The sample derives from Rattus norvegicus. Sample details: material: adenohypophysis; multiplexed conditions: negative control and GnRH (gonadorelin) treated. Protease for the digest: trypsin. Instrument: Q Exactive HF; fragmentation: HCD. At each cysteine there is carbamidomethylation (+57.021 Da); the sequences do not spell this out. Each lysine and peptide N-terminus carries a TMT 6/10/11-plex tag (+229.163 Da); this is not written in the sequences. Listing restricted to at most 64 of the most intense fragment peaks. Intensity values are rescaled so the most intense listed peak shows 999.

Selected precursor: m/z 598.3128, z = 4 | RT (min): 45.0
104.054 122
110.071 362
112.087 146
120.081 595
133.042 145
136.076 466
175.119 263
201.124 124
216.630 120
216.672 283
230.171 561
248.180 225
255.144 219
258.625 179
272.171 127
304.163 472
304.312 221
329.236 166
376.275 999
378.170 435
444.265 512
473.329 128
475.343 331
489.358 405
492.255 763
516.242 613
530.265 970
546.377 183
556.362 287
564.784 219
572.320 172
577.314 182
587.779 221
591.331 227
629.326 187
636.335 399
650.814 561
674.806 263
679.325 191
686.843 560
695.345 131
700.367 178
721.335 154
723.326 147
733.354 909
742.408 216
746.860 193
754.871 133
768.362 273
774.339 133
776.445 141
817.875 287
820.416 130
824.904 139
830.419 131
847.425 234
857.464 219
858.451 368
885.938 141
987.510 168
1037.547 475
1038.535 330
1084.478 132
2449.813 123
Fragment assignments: 175.12 (y1), 304.16 (y2), 516.24 (y4), 258.63 (y4++), 629.33 (y5), 742.41 (y6), 776.45 (b5), 686.84 (b10++), 768.36 (b11++), 824.90 (b12++), 110.07 (Imm-H), 112.09 (Imm-R-NH3), 120.08 (Imm-F), 136.08 (Imm-Y), 230.17 (tag ion)
ID: TQAVFNHTEDYILLPDER [0.90]
Monoisotopic mass: 2389.2117 Da; Explained intensity: 27%; Stretches of unproven order: T1-F5, N6-D10, P15-D16